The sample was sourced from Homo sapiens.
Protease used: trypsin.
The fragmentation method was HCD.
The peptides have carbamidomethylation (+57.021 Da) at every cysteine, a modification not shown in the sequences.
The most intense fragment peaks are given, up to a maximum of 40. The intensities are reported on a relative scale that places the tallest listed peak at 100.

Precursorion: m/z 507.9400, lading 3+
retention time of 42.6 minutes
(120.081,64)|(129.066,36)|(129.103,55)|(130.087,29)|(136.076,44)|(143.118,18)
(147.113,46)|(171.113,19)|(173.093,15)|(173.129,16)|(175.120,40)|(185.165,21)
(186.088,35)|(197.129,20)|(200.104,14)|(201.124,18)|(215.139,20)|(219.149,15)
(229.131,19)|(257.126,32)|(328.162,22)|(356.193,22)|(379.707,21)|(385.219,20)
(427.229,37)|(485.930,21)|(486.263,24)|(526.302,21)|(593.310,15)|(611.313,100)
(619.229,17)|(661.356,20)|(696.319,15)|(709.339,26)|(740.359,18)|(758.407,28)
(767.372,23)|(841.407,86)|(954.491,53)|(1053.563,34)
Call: (ac)-AGGAAVVITEPEHTK (0.90)
Precursor mass error: +9.6 ppm
Matched intensity: 45%
Measured neutral mass: 1520.798 Da
Order taken from the database: A1-V6, P11-E12, H13-T14
Assignments: y5 611.313; y7 841.407; y1-H2O 129.103; y8 954.491; y1 147.113; int. GGA 186.088; y9 1053.563; int. GGAA 257.126; y1-NH3 130.087; y3 385.219; y6 740.359; y5-H2O 593.310; a3 200.104